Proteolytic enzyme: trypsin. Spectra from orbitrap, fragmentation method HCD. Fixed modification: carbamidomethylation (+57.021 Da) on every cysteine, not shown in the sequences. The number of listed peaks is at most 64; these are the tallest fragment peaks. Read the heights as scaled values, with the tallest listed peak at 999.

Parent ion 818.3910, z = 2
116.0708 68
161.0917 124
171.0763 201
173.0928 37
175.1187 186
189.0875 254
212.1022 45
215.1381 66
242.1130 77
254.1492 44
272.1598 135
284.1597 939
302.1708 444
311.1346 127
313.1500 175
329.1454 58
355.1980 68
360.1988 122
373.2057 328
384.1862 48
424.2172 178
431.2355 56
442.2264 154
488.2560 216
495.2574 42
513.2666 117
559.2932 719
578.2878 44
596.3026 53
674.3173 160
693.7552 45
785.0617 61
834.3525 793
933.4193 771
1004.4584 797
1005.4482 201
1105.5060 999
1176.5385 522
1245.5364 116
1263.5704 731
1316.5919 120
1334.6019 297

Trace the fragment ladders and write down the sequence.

Since the precursor at m/z 818.3910 has charge 2+, its neutral mass is 1634.767 Da.

The y series goes from the C-terminus, and its starting value is water plus a proton (19.018):
y1 175.1187: +156.1009 = R
y3 360.1988: +185.0801 = perhaps A + N, or G + Q (order unknown)
y4 431.2355: +71.0367 = A
y5 488.2560: +57.0205 = G
y6 559.2932: +71.0372 = A
y7 674.3173: +115.0241 = D
y8 834.3525: +160.0352 = C(+57.02)
y9 933.4193: +99.0668 = V
y10 1004.4584: +71.0391 = A
y11 1105.5060: +101.0476 = T
y12 1176.5385: +71.0325 = A
y13 1263.5704: +87.0319 = S
y14 1334.6019: +71.0315 = A
How far from the last y ion to MH+? 301.17 = residues left unassigned

Starting from a proton (1.007), the b series reads from the N-terminus:
b2 189.0875: +188.0802 = perhaps G + M, or S + T (order unknown)
b3 302.1708: +113.0833 = L/I
b4 373.2057: +71.0349 = A

So far the sequence reads (188.0802 Da)LASATAVCDAGA(185.0801 Da)R, with masses in place of the unread parts. Leu and Ile weigh the same, so both are written L.

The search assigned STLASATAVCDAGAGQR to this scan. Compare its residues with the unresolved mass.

188.0802 = ST (calculated 188.080)
185.0801 = GQ (calculated 185.080)
The peptide's calculated mass is 1634.768 Da.

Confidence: high, 99%
Peak annotations: 175.1187 -> y1 | 360.1988 -> y3 | 431.2355 -> y4 | 488.2560 -> y5 | 559.2932 -> y6 | 674.3173 -> y7 | 834.3525 -> y8 | 933.4193 -> y9 | 1004.4584 -> y10 | 1105.5060 -> y11 | 1176.5385 -> y12 | 1263.5704 -> y13 | 1334.6019 -> y14 | 189.0875 -> b2 | 302.1708 -> b3 | 373.2057 -> b4 | 1316.5919 -> y14-H2O | 171.0763 -> b2-H2O | 284.1597 -> b3-H2O | 355.1980 -> b4-H2O | 442.2264 -> b5-H2O | 513.2666 -> b6-H2O | 161.0917 -> a2 | 173.0928 -> internal AT | 215.1381 -> internal TL | 254.1492 -> internal LAS-H2O | 272.1598 -> internal LAS